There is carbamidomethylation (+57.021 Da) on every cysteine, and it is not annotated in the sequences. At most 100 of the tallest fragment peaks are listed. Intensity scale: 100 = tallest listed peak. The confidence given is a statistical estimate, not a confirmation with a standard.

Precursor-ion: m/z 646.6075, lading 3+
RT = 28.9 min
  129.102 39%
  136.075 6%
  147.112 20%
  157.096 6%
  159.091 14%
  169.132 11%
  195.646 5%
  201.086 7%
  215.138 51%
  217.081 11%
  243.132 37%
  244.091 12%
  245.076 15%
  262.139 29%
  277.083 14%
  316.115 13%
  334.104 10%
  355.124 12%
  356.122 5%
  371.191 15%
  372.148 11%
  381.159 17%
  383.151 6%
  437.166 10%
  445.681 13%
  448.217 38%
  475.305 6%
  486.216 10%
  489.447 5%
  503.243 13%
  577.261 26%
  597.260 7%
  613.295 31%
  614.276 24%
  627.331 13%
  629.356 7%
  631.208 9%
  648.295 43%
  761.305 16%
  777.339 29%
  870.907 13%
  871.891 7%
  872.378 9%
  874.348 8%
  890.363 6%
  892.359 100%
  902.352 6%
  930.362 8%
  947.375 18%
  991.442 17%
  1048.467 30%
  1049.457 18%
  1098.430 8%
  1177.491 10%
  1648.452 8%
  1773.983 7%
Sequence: LEQDQM[Oxidation]EGVDEAEWDK, probability 0.99
Precursor mass error: +0.5 ppm | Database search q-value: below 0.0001 | Source protein: Coronin-7 (pod-1, K8F7Z0) | Residues whose order the peaks leave open: L1-E2
Peak identities: 129.102 is y1-H2O; 147.112 is y1; 157.096 is internal GV; 159.091 is imm W; 201.086 is internal EA; 215.138 is a2; 217.081 is internal DE-CO; 243.132 is b2; 244.091 is internal QD; 245.076 is internal DE; 262.139 is y2; 277.083 is internal M[Oxidation]E; 316.115 is internal DEA; 334.104 is internal M[Oxidation]EG; 371.191 is b3; 372.148 is internal QDQ; 448.217 is y3; 486.216 is b4; 577.261 is y4; 597.260 is b5-NH3; 614.276 is b5; 648.295 is y5; 761.305 is b6; 777.339 is y6; 874.348 is y7-H2O; 890.363 is b7; 892.359 is y7; 930.362 is b8-NH3; 947.375 is b8; 991.442 is y8; 1048.467 is y9; 1177.491 is y10

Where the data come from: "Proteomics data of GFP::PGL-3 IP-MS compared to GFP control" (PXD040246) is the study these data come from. The analysed material came from Caenorhabditis elegans. Recorded for this sample: material: embryos; treatment: heat stress (26 °C); extract: GFP-Trap immunoprecipitation. Protein cleavage by trypsin. The measurements used Orbitrap Exploris 480 as the mass spectrometer and HCD for fragmentation.